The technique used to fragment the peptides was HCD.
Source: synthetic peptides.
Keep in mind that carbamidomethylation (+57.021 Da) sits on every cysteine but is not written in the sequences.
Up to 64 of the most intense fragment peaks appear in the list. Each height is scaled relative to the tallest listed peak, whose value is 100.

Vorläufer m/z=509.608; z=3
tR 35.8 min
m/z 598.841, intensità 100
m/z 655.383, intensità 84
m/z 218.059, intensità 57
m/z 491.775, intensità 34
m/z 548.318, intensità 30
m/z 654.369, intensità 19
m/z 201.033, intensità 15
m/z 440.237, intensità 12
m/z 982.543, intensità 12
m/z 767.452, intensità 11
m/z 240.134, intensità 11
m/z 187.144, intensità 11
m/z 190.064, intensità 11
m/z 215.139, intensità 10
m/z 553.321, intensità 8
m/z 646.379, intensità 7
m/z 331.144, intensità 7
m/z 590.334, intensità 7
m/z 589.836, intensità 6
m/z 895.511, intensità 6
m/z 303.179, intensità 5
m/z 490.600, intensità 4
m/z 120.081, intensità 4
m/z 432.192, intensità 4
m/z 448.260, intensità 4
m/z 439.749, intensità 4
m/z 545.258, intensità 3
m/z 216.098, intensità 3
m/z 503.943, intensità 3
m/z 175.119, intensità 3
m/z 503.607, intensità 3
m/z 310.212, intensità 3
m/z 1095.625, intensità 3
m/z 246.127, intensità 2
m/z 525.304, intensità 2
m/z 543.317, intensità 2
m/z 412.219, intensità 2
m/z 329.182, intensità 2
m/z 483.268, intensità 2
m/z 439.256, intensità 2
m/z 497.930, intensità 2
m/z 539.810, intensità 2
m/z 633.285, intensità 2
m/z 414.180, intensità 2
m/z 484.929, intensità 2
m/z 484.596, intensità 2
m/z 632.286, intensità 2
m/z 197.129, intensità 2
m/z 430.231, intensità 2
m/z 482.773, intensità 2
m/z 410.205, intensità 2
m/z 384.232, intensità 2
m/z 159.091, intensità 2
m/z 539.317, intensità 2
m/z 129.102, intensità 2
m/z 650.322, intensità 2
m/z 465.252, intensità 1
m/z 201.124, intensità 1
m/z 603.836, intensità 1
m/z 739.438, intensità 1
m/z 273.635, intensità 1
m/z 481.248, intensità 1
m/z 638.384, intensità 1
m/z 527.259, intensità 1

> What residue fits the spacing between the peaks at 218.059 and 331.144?
Gap 113.085: leucine or isoleucine (L/I), residue mass 113.084.

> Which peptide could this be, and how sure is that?
- GCITLSQLTLHQR - almost certain

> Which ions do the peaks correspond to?
175.119 (y1); 187.144 (int. IT-CO); 190.064 (a2); 197.129 (int. IT-H2O); 201.124 (int. LS); 215.139 (int. IT); 216.098 (int. SQ); 218.059 (b2); 303.179 (y2); 329.182 (int. LSQ); 331.144 (b3); 384.232 (y6++); 414.180 (b4-H2O); 430.231 (int. TLSQ); 432.192 (b4); 439.256 (y7-H2O++); 439.749 (y7-NH3++); 440.237 (y3); 448.260 (y7++); 482.773 (y8-H2O++); 490.600 (y12+++); 491.775 (y8++); 503.607 (precursor-H2O+++); 503.943 (precursor-H2O+++ iso1); 539.317 (y9-H2O++); 548.318 (y9++); 553.321 (y4); 589.836 (y10-H2O++); 590.334 (y10-NH3++); 598.841 (y10++); 646.379 (y11-H2O++); 654.369 (y5); 655.383 (y11++); 767.452 (y6); 895.511 (y7); 982.543 (y8); 1095.625 (y9)